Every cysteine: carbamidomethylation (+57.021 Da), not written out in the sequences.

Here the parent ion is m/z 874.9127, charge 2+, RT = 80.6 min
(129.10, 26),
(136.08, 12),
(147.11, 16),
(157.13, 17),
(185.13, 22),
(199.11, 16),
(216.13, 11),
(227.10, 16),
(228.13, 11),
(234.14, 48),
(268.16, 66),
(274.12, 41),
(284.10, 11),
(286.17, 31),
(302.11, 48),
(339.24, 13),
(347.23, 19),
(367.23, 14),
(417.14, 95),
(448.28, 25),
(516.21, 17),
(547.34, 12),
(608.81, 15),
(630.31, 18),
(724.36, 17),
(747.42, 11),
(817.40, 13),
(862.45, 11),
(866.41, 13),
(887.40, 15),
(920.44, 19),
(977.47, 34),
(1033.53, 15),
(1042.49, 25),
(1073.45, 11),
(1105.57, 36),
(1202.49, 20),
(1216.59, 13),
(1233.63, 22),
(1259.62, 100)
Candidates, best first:
1. DWDVQKDDAEVTLSK, probability 0.90
Modifications: none; Bond coverage: 14 of 14; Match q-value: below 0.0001; Species: Mytilus edulis; Precursor neutral mass: 1747.811 Da; Order taken from the database: none
Peak identities: y1-H2O 129.10, y1 147.11, y2-H2O 216.13, int(VQ) 228.13, y2 234.14, a2 274.12, b2-H2O 284.10, b2 302.11, y3 347.23, b3 417.14, y4 448.28, b4 516.21, y5 547.34, y11-NH3++ 608.81, y13++ 724.36, y7 747.42, y14++ 817.40, y8 862.45, precursor-NH3++ 866.41, b7 887.40, y9 977.47, b9 1073.45, y10 1105.57, b10 1202.49, y11-NH3 1216.59, y11 1233.63

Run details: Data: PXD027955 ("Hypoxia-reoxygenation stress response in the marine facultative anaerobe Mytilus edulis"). The sample analysed here came from Mytilus edulis. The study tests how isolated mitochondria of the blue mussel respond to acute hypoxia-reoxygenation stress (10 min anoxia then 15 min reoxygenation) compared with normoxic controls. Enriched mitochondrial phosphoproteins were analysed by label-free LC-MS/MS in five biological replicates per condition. Peptides were produced with trypsin as the protease. MS/MS acquired on Q Exactive.